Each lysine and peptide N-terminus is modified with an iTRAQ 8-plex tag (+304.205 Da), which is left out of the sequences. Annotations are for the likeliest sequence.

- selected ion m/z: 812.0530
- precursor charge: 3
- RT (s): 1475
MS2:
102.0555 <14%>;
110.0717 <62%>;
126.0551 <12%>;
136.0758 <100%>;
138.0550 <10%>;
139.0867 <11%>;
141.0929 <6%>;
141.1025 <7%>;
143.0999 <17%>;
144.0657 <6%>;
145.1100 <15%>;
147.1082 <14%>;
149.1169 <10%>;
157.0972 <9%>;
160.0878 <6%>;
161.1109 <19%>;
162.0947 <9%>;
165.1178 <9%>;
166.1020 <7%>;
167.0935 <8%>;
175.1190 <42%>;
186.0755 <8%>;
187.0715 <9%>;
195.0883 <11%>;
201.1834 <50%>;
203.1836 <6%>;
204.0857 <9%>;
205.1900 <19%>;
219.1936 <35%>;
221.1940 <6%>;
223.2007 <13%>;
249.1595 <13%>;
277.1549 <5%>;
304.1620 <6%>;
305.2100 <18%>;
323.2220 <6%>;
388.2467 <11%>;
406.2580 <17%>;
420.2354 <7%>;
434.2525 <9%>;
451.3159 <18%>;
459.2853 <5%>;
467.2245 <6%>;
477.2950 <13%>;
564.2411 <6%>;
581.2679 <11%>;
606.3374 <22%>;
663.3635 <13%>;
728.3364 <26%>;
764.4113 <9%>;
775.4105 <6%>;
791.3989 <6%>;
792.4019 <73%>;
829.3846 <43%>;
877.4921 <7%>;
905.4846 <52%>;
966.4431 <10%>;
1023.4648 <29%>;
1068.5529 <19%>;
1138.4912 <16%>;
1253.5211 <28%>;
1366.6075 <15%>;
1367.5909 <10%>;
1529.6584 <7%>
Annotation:
y1: 175.1190
y2: 304.1620
y3: 467.2245
y4: 581.2679
y5: 728.3364
y6: 829.3846
y7: 966.4431
y8: 1023.4648
y9: 1138.4912
y10: 1253.5211
y11: 1366.6075
y12: 1529.6584
b1: 406.2580
b2: 477.2950
b3: 606.3374
b4: 663.3635
b5: 792.4019
b6: 905.4846
b7: 1068.5529
y4-NH3: 564.2411
b2-H2O: 459.2853
a5: 764.4113
a6: 877.4921
internal-GH-CO: 167.0935
internal-EG: 187.0715
internal-GH: 195.0883
internal-LY-CO: 249.1595
internal-LY: 277.1549
immonium E: 102.0555
immonium H: 110.0717
immonium Y: 136.0758
cleaved tag: 305.2100
Peptide call: TAEGELYIDDGHTFNYER
Confidence in the match: 99%
PTMs: only the fixed ones
Monoisotopic mass: 2433.1391 Da
Explained intensity: 65%
Bond coverage: 17 of 17
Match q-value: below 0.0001
Measured neutral mass: 2433.137 Da
Stretches of unproven order: none

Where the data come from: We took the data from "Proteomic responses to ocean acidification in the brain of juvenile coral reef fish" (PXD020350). The sample originates from Acanthochromis polyacanthus. Sample conditions: material: whole brain; time: juvenile, 5 weeks old; extract: protein, tryptic peptides, SCX fractionated; mixed channels: control and elevated CO2 (short-term, long-term, inter-generational) for sensitive and tolerant parental phenotypes. The protease used was trypsin. Instrument for these spectra: Q Exactive HF.